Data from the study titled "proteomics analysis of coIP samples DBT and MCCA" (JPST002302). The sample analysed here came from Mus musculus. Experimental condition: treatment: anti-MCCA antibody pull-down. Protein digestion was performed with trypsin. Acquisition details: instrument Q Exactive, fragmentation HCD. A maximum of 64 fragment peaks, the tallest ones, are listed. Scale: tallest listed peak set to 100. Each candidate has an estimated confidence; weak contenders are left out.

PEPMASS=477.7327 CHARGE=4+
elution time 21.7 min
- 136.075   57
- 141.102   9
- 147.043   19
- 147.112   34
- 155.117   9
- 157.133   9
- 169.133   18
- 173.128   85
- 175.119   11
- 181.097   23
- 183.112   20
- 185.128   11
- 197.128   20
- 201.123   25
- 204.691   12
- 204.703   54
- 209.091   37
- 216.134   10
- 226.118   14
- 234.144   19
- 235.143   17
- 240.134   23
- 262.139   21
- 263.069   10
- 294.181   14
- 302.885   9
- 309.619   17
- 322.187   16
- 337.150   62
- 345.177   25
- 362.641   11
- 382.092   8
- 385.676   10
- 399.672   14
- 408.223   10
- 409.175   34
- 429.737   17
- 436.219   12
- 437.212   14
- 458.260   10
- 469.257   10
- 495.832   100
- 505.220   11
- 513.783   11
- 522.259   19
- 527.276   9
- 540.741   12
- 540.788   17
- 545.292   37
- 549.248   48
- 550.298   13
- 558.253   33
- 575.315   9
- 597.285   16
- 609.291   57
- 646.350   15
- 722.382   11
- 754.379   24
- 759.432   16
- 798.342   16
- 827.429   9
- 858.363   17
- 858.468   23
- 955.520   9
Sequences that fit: {"EKEEYHLADLASLM[Oxidation]DK": 0.90}
Modifications: oxidation on M14 | Calculated monoisotopic mass: 1906.8982 Da | Mass error: +1.8 ppm | Share of listed intensity explained: 33% | Bond coverage: 6 of 15 | Protein match: Small ribosomal subunit protein mS27 (Mrps27, Q8BK72) | Residues: 44-59 | Taxon: Mus musculus | Neutral mass: 1906.902 Da
Fragment assignments: y1+ 147.112 | y2+ 262.139 | y3+ 409.175 | y4+ 522.259 | y5+ 609.291 | b9++ 558.253 | y3-CH4SO+ 345.177 | y4-CH4SO+ 458.260 | y5-CH4SO+ 545.292 | b2-H2O+ 240.134 | b6-H2O+ 798.342 | b6-H2O++ 399.672 | b9-H2O++ 549.248 | HLA internal 322.187 | HLAD internal 437.212 | imm(Y) 136.075